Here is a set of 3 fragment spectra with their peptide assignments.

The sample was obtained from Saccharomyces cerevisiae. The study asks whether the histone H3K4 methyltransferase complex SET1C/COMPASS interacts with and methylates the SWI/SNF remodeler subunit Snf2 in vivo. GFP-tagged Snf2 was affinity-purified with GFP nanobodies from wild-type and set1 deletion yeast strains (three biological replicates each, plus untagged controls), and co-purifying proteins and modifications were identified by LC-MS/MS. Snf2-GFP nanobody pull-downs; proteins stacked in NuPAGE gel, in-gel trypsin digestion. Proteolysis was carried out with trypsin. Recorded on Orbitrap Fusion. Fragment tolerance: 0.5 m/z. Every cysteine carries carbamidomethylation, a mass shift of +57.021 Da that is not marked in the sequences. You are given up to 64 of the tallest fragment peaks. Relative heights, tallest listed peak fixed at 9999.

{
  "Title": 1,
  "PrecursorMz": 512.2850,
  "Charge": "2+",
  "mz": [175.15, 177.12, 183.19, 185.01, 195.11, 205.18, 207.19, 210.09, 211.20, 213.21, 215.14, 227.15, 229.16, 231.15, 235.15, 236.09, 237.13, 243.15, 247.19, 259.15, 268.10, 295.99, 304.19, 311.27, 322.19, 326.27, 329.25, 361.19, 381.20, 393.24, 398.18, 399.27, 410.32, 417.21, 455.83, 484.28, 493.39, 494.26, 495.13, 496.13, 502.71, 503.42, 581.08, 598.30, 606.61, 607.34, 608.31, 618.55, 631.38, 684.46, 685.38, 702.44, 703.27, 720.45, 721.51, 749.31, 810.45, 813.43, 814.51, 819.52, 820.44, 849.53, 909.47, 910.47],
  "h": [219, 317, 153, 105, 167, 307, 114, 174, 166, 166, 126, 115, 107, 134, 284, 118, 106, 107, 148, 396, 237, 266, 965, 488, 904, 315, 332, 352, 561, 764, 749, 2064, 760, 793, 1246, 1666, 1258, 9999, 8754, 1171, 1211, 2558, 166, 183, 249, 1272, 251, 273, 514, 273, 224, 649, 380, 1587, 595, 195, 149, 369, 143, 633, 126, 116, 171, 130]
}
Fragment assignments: 175.15 y1; 177.12 a2; 205.18 b2; 304.19 b3; 322.19 y2; 393.24 y3; 399.27 b4-H2O; 410.32 y7^2; 417.21 b4; 503.42 parent-H2O^2; 607.34 y5; 608.31 y5 iso1; 631.38 b6; 684.46 b7-H2O; 720.45 y6; 721.51 y6 iso1; 819.52 y7; 820.44 y7 iso1
Best candidate: GFVLDVAFR
Confidence: almost certain, 99%
Mods: none | Mass error: +0.5 ppm | Bond coverage: 6 of 8 | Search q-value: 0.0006 | Protein's organism: Saccharomyces cerevisiae

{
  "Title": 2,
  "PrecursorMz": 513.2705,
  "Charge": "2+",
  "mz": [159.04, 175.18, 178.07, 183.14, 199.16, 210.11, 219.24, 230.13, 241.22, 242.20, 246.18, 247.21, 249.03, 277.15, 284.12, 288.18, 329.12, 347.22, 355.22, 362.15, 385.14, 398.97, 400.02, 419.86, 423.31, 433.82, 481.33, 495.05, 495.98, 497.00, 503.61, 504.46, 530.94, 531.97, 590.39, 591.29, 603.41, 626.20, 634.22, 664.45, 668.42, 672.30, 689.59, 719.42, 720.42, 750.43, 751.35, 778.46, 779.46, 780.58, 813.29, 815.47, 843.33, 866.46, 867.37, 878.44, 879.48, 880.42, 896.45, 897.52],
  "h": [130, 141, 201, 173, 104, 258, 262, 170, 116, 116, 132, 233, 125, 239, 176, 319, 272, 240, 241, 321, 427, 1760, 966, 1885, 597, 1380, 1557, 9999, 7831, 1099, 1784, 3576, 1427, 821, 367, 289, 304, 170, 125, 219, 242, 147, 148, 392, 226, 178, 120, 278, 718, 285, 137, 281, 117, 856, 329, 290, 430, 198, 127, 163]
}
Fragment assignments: 219.24 a2; 247.21 b2; 362.15 b3; 423.31 y3; 504.46 parent-H2O^2; 603.41 b5; 664.45 y5; 750.43 b6; 779.46 y6; 780.58 y6 iso1; 878.44 y7; 879.48 b7; 880.42 b7 iso1
Best candidate: M(ox)VDKIFEK
Confidence: highly likely, 90%
Mods: oxidation on M1 | Mass error: +0.1 ppm | Bond coverage: 6 of 7 | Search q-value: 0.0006 | Protein's organism: Saccharomyces cerevisiae

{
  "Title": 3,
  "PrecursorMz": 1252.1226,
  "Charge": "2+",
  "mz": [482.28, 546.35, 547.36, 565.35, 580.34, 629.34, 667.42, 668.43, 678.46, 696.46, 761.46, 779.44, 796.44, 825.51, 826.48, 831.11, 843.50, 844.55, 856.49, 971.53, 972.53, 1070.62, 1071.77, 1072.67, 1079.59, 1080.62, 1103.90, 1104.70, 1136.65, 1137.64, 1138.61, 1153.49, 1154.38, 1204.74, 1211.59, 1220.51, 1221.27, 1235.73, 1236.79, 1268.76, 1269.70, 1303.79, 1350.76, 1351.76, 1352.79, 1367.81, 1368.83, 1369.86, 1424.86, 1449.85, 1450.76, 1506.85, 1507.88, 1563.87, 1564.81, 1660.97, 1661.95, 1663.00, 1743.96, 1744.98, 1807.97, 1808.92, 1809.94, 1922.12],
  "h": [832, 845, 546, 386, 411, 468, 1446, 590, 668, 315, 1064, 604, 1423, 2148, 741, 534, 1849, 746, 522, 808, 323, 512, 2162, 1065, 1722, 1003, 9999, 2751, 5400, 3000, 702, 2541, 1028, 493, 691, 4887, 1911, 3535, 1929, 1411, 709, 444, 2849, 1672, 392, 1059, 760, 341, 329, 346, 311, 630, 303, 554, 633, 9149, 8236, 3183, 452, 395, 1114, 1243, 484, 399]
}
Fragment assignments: 482.28 b5; 565.35 b6-H2O; 580.34 y4; 667.42 y5; 678.46 b7-H2O; 696.46 b7; 779.44 y6-NH3; 796.44 y6; 825.51 b8-H2O; 831.11 y16^2; 843.50 b8; 844.55 b8 iso1; 1079.59 y9; 1080.62 y9 iso1; 1103.90 y21^2; 1136.65 y10; 1137.64 y10 iso1; 1153.49 y22^2 or b12; 1235.73 y11; 1236.79 y11 iso1; 1268.76 b13; 1269.70 b13 iso1; 1350.76 y12; 1351.76 y12 iso1; 1367.81 b14; 1368.83 b14 iso1; 1424.86 b15; 1449.85 y13; 1450.76 y13 iso1; 1506.85 y14; 1507.88 y14 iso1; 1563.87 y15; 1564.81 y15 iso1; 1660.97 y16; 1661.95 y16 iso1; 1807.97 y17; 1808.92 y17 iso1
Best candidate: TPVPSTLM(ox)PGGVDVGPSVESYELR
Confidence: almost certain, 99%
Mods: oxidation on M8 | Mass error: -0.2 ppm | Bond coverage: 14 of 23 | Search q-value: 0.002 | Protein's organism: Saccharomyces cerevisiae